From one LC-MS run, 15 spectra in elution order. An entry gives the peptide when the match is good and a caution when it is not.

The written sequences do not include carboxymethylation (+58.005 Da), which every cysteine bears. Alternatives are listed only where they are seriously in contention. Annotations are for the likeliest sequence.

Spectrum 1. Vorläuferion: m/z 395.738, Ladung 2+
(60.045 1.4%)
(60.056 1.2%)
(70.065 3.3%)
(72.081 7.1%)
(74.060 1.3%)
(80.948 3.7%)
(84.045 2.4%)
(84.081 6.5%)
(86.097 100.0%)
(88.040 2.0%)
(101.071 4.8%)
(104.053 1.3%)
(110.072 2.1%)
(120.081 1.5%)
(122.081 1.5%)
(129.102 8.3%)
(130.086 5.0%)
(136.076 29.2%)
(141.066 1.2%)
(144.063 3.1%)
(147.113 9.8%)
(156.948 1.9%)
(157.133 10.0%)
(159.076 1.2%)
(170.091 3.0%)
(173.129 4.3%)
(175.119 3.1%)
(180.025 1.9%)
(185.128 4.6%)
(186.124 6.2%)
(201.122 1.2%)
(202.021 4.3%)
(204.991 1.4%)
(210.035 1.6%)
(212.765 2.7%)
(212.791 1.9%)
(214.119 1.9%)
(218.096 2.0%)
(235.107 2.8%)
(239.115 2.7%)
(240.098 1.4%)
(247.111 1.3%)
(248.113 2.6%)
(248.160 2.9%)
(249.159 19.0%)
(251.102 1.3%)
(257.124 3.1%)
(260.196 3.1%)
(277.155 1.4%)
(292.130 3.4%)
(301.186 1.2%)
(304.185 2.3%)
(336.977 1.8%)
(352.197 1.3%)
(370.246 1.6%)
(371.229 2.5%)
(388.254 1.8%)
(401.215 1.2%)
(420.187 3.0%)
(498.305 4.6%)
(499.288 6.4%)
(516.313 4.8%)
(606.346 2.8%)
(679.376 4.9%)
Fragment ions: no ion series assigned
Candidate: unknown

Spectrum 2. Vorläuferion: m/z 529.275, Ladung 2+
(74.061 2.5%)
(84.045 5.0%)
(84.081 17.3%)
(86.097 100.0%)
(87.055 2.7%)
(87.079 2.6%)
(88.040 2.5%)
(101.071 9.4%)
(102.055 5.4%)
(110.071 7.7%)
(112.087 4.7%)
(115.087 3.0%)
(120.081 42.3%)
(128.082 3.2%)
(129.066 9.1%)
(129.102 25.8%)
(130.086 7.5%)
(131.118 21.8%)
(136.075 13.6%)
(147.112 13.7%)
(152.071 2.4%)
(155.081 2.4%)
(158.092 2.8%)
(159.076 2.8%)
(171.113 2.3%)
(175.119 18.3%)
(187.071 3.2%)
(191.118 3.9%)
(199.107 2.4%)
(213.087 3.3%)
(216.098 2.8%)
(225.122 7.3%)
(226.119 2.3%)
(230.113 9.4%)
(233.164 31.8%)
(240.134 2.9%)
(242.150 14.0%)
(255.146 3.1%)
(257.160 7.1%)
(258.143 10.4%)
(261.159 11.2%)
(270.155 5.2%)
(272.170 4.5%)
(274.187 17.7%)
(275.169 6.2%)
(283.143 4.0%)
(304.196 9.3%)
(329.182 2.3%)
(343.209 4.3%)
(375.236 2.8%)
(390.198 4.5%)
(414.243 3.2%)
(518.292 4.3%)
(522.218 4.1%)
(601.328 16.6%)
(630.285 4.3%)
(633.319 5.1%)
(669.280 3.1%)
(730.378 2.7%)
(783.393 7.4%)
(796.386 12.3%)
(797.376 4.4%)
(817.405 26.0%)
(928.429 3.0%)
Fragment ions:
- 147.112: y1
- 275.169: y2
- 390.198: y3
- 518.292: y4
- 633.319: y5
- 796.386: y6
- 261.159: b2
- 129.102: y1-18
- 130.086: y1-17
- 257.160: y2-18
- 258.143: y2-17
- 233.164: a2
- 522.218: YDKD internal
- 84.045: immonium Q-17
- 84.081: immonium K-17
- 86.097: immonium L/I
- 88.040: immonium D
- 101.071: immonium Q
- 120.081: immonium F
- 136.075: immonium Y
Candidate: LFYDKDQK selected as M+1
Conf.: high, 99%
Molecular formula: C49H73N11O15
Monoisotopic mass: 1055.5288 Da
Taxon: Callithrix jacchus

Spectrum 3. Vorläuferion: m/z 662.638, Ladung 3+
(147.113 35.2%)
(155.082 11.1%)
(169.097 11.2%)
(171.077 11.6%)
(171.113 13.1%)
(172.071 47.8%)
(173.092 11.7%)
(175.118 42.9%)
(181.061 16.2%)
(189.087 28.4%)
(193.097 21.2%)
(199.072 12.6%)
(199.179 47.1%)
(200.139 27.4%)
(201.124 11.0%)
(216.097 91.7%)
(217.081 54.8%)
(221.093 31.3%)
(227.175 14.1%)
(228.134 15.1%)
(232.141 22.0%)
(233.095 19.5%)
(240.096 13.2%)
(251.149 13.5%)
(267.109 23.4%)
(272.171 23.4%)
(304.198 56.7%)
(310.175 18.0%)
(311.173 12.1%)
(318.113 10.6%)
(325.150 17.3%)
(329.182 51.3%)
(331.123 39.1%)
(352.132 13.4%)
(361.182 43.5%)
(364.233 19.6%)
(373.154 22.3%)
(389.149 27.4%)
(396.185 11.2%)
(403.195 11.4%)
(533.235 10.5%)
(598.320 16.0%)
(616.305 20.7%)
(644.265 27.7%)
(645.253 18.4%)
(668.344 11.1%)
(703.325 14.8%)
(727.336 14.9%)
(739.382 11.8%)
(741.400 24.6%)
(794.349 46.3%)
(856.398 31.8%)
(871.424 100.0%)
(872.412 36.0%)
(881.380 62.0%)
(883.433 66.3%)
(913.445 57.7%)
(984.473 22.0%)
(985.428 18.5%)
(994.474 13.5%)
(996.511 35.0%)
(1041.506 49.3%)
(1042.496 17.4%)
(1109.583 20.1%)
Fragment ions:
- 147.113: y1
- 310.175: y2
- 727.336: y5
- 856.398: y6
- 985.428: y7
- 227.175: b2
- 364.233: b3
- 311.173: b6^2+
- 871.424: b8
- 199.179: a2
Candidate: IIHEAGYSEEECKQYK selected as M+1
Conf.: high, 99%
Molecular formula: C86H129N21O31S
Monoisotopic mass: 1983.8884 Da

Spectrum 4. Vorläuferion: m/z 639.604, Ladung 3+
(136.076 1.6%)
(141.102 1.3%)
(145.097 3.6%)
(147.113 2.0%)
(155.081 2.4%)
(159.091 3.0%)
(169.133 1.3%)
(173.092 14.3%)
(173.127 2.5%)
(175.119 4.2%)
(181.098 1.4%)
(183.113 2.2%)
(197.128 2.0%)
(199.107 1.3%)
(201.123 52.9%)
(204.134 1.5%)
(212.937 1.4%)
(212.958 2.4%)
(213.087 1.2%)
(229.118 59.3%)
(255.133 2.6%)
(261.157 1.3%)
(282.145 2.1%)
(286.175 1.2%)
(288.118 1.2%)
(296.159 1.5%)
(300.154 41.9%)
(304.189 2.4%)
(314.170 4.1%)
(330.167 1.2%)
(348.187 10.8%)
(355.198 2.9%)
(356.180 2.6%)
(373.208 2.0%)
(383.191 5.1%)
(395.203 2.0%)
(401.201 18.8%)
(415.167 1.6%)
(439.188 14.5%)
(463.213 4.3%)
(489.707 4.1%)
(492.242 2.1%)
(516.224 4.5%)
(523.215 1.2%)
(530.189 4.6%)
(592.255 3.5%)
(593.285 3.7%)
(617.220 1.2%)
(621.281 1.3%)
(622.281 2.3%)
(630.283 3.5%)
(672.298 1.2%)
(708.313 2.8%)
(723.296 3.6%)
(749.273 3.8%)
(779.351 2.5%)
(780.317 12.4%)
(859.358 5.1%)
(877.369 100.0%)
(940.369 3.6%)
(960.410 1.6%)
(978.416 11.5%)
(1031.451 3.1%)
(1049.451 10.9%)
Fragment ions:
- 175.119: y1
- 492.242: y4
- 593.285: y5
- 708.313: y6
- 779.351: y7
- 940.369: y8
- 199.107: b2-17
- 296.159: b3-17
- 383.191: b4-17
- 159.091: immonium W
Candidate: KSPSSDSWTCADTSTER selected as M+1
Conf.: fairly high, 90%
Molecular formula: C76H118N22O34S
Monoisotopic mass: 1914.7901 Da
Taxon: Callithrix jacchus

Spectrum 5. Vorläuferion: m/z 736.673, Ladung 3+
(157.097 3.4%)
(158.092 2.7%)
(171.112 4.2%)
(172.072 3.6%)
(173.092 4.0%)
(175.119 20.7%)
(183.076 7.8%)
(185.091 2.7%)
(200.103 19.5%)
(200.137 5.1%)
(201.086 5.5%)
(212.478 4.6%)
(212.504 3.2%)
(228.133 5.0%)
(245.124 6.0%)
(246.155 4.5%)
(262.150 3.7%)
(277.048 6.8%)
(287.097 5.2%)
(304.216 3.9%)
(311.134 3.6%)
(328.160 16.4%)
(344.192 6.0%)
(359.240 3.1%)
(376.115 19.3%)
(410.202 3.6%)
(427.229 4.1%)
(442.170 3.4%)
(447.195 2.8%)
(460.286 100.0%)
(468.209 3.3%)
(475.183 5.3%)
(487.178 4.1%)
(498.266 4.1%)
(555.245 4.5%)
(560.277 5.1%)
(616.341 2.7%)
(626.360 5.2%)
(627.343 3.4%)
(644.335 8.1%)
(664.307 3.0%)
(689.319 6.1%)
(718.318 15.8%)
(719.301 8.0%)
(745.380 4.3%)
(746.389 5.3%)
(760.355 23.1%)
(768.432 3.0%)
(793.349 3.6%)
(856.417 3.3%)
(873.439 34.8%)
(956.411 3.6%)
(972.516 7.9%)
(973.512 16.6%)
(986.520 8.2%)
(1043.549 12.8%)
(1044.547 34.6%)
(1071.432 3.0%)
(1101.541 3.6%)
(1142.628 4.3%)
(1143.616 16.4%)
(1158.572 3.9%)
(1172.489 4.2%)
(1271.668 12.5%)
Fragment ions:
- 626.360: y5
- 768.432: y7
- 185.091: b2
- 468.209: b5
- 157.097: a2
Candidate: SPPGEPGPCSSNAEAAAPERPK selected as M+1
Conf.: low, 50%
Other possibilities: RQDM[Oxidation]PKPSEAARCCSGLAR [very low, 15%]
The fragments do not clearly separate these candidates.

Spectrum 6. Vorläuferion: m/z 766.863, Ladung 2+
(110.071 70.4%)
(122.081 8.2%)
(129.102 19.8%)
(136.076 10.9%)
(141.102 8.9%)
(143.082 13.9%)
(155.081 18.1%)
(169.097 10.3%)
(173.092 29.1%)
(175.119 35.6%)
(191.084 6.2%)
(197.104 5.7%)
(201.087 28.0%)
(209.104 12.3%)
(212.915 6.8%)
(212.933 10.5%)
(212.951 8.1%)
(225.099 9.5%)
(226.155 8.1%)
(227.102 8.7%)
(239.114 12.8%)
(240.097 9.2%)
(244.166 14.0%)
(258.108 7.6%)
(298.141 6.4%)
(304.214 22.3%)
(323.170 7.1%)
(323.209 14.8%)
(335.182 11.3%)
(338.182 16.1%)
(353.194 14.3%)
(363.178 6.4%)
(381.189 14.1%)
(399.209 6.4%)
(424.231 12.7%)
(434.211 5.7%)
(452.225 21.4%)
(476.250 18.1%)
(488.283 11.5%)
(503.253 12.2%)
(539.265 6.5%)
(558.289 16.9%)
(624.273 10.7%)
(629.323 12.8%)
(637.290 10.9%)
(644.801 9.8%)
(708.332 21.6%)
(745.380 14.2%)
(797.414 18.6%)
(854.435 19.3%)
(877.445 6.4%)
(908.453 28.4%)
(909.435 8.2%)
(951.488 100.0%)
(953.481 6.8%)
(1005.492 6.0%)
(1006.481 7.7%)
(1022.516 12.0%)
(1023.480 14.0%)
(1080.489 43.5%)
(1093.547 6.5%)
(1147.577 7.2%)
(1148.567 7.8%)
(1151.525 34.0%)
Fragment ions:
- 175.119: y1
- 488.283: y4
- 745.380: y7
- 908.453: y8
- 1023.480: y9
- 1080.489: y10
- 1151.525: y11
- 644.801: y12^2+
- 381.189: b4
- 452.225: b5
- 624.273: b7
- 363.178: b4-18
- 434.211: b5-18
- 129.102: a2
- 353.194: a4
- 424.231: a5
- 240.097: GAE-18 internal
- 258.108: GAE internal
- 110.071: immonium H
- 136.076: immonium Y
Candidate: VGSHAGDYGAEALER selected as M+1
Conf.: high, 99%
Molecular formula: C64H98N20O24
Monoisotopic mass: 1530.7063 Da

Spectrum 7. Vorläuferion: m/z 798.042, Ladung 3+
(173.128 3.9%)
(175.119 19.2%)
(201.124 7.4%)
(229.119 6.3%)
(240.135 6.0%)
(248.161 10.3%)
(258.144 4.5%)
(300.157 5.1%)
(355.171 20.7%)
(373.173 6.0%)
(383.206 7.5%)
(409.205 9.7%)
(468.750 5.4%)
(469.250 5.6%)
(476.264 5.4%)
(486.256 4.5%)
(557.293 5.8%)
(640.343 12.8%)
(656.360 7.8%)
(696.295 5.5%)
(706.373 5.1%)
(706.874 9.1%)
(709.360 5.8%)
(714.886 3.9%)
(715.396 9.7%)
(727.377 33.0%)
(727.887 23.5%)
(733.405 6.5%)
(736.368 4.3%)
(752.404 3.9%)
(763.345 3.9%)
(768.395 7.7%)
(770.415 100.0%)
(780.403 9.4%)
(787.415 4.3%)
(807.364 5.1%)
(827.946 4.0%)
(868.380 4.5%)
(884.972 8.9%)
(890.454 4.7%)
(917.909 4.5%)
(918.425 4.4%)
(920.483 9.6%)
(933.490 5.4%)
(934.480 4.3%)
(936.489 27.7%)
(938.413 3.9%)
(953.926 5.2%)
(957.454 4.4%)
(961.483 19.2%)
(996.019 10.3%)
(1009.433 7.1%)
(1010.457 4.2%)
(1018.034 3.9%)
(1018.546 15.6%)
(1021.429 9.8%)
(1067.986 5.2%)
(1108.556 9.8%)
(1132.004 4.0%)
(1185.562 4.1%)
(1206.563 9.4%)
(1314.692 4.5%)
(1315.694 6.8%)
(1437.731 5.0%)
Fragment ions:
- 248.161: y2
- 763.345: y6
- 1021.429: y8
- 868.380: y15^2+
- 917.909: y16^2+
- 1132.004: y20^2+
- 258.144: b2
- 373.173: b3
- 486.256: b4
- 557.293: b5
- 656.360: b6
- 957.454: b9
- 1185.562: b11
- 240.135: b2-18
Candidate: KEDIAVN[Deamidated]GEVEGKEEEEQETK selected as M+1
Conf.: fairly high, 90%
Molecular formula: C98H159N25O44
Monoisotopic mass: 2390.0973 Da
Taxon: Callithrix jacchus

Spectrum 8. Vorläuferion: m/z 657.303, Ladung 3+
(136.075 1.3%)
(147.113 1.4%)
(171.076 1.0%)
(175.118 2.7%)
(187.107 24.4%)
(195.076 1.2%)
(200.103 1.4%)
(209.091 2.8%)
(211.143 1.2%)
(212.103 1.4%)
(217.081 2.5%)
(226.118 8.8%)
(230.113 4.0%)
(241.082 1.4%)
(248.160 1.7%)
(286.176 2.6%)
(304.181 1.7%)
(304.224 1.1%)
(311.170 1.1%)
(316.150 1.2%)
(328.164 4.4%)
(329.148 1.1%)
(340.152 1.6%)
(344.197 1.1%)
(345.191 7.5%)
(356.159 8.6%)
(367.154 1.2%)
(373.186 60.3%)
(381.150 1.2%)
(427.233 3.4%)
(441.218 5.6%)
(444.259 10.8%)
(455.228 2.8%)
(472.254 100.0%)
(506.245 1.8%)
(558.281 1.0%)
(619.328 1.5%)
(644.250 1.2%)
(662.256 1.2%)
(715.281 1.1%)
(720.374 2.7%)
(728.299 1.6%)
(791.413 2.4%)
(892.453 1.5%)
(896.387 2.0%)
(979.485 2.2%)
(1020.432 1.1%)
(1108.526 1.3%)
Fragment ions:
- 147.113: y1
- 248.160: y2
- 506.245: y4
- 619.328: y5
- 720.374: y6
- 791.413: y7
- 892.453: y8
- 979.485: y9
- 1108.526: y10
- 230.113: b2
- 662.256: b6
- 212.103: b2-18
- 644.250: b6-18
- 715.281: b7-18
Candidate: TQTDSEAQESTATLEETK selected as M+1
Conf.: fairly high, 90%
Molecular formula: C78H129N21O38
Monoisotopic mass: 1967.8807 Da
Taxon: Callithrix jacchus

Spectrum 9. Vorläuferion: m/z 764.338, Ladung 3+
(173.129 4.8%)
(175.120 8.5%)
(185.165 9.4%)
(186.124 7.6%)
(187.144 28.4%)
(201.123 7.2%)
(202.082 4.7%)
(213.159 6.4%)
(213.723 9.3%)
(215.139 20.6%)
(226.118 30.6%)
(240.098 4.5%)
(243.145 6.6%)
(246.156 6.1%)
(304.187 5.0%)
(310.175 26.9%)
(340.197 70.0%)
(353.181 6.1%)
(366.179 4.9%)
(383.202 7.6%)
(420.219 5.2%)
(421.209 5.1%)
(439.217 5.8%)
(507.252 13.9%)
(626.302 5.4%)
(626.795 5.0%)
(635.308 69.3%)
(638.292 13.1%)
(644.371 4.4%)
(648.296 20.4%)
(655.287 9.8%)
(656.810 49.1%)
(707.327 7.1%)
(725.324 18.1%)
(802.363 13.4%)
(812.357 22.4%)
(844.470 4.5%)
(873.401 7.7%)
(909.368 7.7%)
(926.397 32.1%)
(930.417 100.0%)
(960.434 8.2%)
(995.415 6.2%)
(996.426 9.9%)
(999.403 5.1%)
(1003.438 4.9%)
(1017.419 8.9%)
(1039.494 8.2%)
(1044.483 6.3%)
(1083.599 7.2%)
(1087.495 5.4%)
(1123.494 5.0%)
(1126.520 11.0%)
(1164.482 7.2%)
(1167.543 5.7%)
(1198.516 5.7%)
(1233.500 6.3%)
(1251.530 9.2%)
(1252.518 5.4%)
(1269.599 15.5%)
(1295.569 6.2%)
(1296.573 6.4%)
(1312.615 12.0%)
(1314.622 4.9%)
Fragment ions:
- 175.120: y1
- 246.156: y2
- 420.219: y4
- 507.252: y5
- 638.292: y6
- 725.324: y7
- 812.357: y8
- 926.397: y9
- 1039.494: y10
- 1126.520: y11
- 802.363: y15^2+
- 995.415: y18^2+
- 1017.419: b10
- 1164.482: b11
- 1251.530: b12
- 707.327: y7-18
- 909.368: y9-17
- 226.118: b3-18
- 999.403: b10-18
- 1233.500: b12-18
Candidate: GVSGDRDENSFSLNSSMSSSAR selected as M+1
Conf.: high, 99%
Molecular formula: C89H144N30O39S
Monoisotopic mass: 2288.9928 Da
Taxon: Callithrix jacchus

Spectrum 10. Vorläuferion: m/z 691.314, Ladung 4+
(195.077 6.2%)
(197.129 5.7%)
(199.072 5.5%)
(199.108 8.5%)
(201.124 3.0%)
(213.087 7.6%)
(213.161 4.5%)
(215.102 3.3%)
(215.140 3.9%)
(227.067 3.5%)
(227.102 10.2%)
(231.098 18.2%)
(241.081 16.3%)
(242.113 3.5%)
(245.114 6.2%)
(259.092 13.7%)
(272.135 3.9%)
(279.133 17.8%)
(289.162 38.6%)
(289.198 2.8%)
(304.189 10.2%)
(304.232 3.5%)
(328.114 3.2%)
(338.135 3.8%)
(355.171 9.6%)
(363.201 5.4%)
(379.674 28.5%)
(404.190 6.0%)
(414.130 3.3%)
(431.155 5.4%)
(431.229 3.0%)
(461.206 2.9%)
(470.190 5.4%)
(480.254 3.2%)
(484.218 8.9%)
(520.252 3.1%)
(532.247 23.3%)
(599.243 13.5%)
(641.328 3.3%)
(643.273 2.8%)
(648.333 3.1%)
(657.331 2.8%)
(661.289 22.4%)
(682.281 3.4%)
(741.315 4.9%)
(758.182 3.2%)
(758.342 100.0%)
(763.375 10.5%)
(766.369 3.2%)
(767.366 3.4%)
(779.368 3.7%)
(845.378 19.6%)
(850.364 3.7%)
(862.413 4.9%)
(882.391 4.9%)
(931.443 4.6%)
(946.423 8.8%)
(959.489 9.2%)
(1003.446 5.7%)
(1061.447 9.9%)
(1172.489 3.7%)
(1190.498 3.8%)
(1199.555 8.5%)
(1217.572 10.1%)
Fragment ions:
- 289.162: y2
- 404.190: y3
- 532.247: y4
- 661.289: y5
- 758.342: y6
- 379.674: y6^2+
- 845.378: y7
- 946.423: y8
- 1061.447: y9
- 1190.498: y10
- 259.092: b2
- 1217.572: b11
- 272.135: y2-17
- 643.273: y5-18
- 741.315: y6-17
- 1172.489: y10-18
- 241.081: b2-18
- 338.135: b3-18
- 1003.446: b9-18
- 231.098: a2
- 197.129: PV internal
- 199.108: EP-28 internal
- 213.087: DP internal
- 227.102: EP internal
- 431.155: WED internal
- 470.190: PEQD internal
- 484.218: PAWE internal
- 520.252: PVGEH internal
- 599.243: PAWED internal
Candidate: EEPVGEHKDPVPAWEDTSPEQDNR selected as M+1
Conf.: fairly high, 90%
Molecular formula: C117H173N33O45
Monoisotopic mass: 2760.2263 Da
Taxon: Callithrix jacchus

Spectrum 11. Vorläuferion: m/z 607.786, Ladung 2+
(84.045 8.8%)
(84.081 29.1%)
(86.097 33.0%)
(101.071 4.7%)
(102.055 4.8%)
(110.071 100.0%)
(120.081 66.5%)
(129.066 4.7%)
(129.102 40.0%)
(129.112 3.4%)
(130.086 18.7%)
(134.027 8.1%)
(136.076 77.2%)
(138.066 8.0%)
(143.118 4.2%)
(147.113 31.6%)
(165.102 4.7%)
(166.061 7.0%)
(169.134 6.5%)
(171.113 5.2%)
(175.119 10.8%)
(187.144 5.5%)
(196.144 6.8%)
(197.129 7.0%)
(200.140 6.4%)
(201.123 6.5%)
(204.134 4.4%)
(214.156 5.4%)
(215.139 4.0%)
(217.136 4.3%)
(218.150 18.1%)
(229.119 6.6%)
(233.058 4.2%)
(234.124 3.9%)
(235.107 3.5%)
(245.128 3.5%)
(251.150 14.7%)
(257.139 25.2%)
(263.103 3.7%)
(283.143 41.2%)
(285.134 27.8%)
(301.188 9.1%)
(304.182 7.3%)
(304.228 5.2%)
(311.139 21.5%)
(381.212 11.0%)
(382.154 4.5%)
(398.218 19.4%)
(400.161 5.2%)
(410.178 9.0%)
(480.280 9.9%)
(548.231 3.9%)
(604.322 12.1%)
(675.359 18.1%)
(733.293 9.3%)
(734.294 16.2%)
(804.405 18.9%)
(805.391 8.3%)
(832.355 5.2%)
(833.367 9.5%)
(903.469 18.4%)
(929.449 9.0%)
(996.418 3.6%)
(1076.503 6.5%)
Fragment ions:
- 147.113: y1
- 218.150: y2
- 381.212: y3
- 480.280: y4
- 285.134: b2
- 400.161: b3
- 733.293: b6
- 832.355: b7
- 129.102: y1-18
- 130.086: y1-17
- 200.140: y2-18
- 201.123: y2-17
- 382.154: b3-18
- 257.139: a2
- 235.107: YA internal
- 263.103: FD internal
- 84.081: immonium K-17
- 110.071: immonium H
- 120.081: immonium F
- 136.076: immonium Y
- 734.294: b6 isotope
Candidate: HFDFADVYAK selected as M+2
Conf.: fairly high, 90%
Molecular formula: C58H77N13O16
Monoisotopic mass: 1211.5611 Da
Taxon: Callithrix jacchus

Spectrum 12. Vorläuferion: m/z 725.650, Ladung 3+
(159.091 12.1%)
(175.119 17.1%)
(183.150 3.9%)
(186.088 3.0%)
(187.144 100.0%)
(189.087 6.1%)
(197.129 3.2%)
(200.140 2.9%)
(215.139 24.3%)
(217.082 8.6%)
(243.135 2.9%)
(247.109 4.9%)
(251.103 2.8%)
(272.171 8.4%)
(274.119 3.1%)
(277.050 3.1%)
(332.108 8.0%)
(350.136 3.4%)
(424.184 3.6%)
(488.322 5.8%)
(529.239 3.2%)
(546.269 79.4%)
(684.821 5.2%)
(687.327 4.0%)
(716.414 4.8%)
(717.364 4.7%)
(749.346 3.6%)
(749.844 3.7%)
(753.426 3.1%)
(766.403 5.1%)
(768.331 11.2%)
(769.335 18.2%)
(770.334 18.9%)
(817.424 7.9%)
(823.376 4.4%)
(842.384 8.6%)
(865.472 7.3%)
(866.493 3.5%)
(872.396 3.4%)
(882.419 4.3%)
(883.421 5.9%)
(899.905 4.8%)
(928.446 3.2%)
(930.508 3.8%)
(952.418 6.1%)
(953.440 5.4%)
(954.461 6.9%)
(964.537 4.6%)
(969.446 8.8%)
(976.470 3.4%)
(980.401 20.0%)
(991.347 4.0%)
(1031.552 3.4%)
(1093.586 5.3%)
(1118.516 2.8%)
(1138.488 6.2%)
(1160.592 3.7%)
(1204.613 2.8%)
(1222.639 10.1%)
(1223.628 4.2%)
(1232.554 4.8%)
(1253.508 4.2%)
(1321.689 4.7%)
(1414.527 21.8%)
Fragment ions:
- 175.119: y1
- 546.269: y4
- 872.396: y7
- 969.446: y8
- 684.821: y12^2+
- 749.346: y13^2+
- 842.384: y14^2+
- 899.905: y15^2+
- 980.401: y16^2+
- 215.139: b2
- 529.239: y4-17
- 952.418: y8-17
- 197.129: b2-18
- 187.144: a2
- 277.050: CD internal
- 424.184: PPND internal
- 159.091: immonium W
- 749.844: y13^2+ isotope
Candidate: TICDWEGGREPPNDPCLR selected as M+1
Conf.: high, 99%
Molecular formula: C90H136N26O33S2
Monoisotopic mass: 2172.9205 Da

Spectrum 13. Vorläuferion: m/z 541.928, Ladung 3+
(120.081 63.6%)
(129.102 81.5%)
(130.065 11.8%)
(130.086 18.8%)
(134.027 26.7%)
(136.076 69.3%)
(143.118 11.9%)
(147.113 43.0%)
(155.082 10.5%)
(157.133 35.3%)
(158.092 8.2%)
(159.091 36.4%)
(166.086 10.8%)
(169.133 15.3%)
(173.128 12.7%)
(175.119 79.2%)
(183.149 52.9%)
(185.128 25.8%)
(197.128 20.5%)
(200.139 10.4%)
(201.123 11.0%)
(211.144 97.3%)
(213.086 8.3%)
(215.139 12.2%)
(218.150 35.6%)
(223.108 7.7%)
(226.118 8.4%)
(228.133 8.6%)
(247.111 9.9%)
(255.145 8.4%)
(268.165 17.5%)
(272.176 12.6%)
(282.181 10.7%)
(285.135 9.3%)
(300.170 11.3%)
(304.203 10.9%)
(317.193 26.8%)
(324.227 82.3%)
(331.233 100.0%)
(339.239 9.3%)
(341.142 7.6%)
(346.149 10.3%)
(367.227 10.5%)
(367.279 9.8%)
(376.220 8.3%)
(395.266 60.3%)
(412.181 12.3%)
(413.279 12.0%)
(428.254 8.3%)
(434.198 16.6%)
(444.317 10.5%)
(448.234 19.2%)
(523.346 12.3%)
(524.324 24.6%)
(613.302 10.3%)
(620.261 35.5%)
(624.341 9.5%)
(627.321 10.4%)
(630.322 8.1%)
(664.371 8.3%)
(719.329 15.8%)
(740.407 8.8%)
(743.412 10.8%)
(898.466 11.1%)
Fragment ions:
- 175.119: y1
- 434.198: y4
- 620.261: y6
- 719.329: y7
- 630.322: b5
- 743.412: b6
- 158.092: y1-17
- 613.302: b5-17
Candidate: KLCLNICVGESGDR selected as M+1
Conf.: fairly high, 85%
Molecular formula: C65H111N19O25S2
Monoisotopic mass: 1621.7440 Da

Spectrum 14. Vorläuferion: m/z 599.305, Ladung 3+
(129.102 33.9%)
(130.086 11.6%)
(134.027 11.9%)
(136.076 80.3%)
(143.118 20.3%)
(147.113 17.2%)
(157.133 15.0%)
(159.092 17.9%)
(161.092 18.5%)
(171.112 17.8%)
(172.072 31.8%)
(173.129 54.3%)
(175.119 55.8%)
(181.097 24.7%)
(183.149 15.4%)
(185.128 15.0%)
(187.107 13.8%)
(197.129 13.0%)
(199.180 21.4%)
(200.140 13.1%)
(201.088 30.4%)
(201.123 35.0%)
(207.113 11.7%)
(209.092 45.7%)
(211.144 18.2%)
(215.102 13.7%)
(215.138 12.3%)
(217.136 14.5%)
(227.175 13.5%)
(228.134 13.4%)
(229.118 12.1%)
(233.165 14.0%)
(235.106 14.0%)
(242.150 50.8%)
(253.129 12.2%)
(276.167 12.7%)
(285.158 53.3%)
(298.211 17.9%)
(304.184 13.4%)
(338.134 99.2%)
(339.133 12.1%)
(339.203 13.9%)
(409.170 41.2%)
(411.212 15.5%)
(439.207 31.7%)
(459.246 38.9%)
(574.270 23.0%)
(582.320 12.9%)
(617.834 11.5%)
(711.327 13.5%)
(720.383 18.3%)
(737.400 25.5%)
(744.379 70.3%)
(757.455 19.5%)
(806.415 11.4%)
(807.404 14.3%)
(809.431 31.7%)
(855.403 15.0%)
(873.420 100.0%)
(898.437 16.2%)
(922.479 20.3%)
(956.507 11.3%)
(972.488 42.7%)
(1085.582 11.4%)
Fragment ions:
- 175.119: y1
- 459.246: y3
- 574.270: y4
- 744.379: y6
- 873.420: y7
- 972.488: y8
- 1085.582: y9
- 711.327: b7
- 855.403: y7-18
- 209.092: b2-18
- 338.134: b3-18
- 409.170: b4-18
- 242.150: ALG internal
- 285.158: LGN internal
Candidate: EPEALGNLVEGLDFHR
Conf.: fairly high, 90%
Molecular formula: C79H122N22O26
Monoisotopic mass: 1794.8901 Da

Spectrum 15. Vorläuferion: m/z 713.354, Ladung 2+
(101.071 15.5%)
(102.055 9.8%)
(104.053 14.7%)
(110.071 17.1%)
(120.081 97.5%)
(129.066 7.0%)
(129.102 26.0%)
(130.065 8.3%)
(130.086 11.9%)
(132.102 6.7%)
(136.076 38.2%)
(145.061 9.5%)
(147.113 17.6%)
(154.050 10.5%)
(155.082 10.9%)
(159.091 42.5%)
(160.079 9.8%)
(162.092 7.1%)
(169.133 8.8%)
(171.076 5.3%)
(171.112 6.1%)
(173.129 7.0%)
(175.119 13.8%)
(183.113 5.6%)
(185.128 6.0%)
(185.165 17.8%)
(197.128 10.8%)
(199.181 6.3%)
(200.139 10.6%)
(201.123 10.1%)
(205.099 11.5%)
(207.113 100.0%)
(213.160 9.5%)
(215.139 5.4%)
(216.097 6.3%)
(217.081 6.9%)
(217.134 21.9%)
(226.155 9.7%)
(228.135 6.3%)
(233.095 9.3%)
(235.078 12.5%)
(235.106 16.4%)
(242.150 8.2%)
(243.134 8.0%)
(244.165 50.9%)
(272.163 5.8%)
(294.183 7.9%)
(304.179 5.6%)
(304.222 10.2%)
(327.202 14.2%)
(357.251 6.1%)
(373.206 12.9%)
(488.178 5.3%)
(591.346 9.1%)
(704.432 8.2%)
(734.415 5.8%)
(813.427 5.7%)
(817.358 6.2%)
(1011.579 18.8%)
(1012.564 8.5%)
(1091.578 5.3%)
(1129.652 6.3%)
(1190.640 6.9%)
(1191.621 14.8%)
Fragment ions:
- 147.113: y1
- 244.165: y2
- 357.251: y3
- 591.346: y5
- 704.432: y6
- 1191.621: y10
- 235.106: b2
- 129.102: y1-18
- 130.086: y1-17
- 226.155: y2-18
- 817.358: b7-18
- 207.113: a2
- 173.129: IS-28 internal
- 183.113: IS-18 internal
- 201.123: IS internal
- 215.139: EI-28 internal
- 243.134: EI internal
- 488.178: DGWE internal
- 102.055: immonium E
- 120.081: immonium F
- 159.091: immonium W
Candidate: SFDGWEISFIPK
Conf.: high, 99%
Molecular formula: C69H96N14O19
Monoisotopic mass: 1424.6976 Da

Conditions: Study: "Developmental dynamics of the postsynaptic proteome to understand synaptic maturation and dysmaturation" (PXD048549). The study's record names Callithrix jacchus and Mus musculus. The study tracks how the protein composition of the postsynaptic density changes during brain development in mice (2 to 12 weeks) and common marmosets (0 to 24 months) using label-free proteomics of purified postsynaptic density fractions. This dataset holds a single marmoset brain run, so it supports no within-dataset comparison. Conditions of this sample: health: normal; time: adult; extract: postsynaptic density fraction. Proteins were subjected to digestion with trypsin. Instrument: Q Exactive HF-X; fragmentation: HCD.